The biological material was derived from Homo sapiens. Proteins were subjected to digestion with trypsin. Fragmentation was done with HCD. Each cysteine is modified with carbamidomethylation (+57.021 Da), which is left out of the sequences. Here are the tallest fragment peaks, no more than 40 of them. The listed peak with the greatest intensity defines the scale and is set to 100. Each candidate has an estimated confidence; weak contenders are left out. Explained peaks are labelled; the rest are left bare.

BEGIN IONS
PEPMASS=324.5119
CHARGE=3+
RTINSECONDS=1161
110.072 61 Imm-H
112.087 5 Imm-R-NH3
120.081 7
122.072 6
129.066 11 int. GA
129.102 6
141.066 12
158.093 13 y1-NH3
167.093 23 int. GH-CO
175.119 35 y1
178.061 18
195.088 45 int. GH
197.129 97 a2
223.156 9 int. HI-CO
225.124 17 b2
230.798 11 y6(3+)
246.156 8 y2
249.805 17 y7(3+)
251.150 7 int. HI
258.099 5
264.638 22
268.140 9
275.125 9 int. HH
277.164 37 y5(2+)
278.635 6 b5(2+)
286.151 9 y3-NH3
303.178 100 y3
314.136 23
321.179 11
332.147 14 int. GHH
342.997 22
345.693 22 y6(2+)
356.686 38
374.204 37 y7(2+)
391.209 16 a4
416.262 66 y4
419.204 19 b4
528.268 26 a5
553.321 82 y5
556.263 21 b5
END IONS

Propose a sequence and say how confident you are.
#1 [Gln->pyro-Glu]-QLGHHIGAR (confidence 99%)